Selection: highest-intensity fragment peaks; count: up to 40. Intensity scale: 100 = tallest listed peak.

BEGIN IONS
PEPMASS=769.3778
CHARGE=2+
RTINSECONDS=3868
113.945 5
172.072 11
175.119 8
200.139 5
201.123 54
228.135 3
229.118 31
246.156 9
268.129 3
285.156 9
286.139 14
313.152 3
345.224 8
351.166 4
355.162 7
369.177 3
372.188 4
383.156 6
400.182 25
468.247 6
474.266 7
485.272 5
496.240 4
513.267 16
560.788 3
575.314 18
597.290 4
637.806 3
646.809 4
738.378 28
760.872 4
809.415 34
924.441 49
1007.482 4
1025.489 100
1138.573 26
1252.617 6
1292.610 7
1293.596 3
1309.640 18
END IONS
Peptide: DLGNLTDAYTEVAR
How sure: very high
Modified residues: none; Monoisotopic mass: 1536.7420 Da; Precursor mass error: -0.6 ppm; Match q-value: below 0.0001; From protein: Phosphoribosylaminoimidazole-succinocarboxamide synthase (purC, A1B601); Position in protein: 222-235; Measured neutral mass: 1536.741 Da; Residues the ladder does not order: D1-L2
Explained peaks: internal GN at 172.072 | y1 at 175.119 | internal NL-CO at 200.139 | a2 at 201.123 | internal NL at 228.135 | b2 at 229.118 | y2 at 246.156 | b3-H2O at 268.129 | internal LGN at 285.156 | b3 at 286.139 | y3 at 345.224 | a4 at 372.188 | b4-NH3 at 383.156 | b4 at 400.182 | y4 at 474.266 | a5 at 485.272 | b5-NH3 at 496.240 | b5 at 513.267 | y10-H2O++ at 560.788 | y5 at 575.314 | b6-NH3 at 597.290 | y12-NH3++ at 646.809 | y6 at 738.378 | precursor-NH3++ at 760.872 | y7 at 809.415 | y8 at 924.441 | y9-H2O at 1007.482 | y9 at 1025.489 | y10 at 1138.573 | y11 at 1252.617 | b12 at 1292.610 | y12 at 1309.640

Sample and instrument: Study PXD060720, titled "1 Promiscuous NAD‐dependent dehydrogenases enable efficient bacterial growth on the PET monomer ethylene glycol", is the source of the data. Sample source (organism): Paracoccus denitrificans SD1. Cell pellets lysed in detergent with heat and sonication, reduced (TCEP), alkylated (iodoacetamide), SP3 cleanup and tryptic digest, C18 desalting; nanoLC C18 reversed-phase, Orbitrap, data-independent acquisition. Recorded for this sample: material: cells. Proteolysis: trypsin. Instrument used: Orbitrap Exploris 480. Fragmentation used: HCD.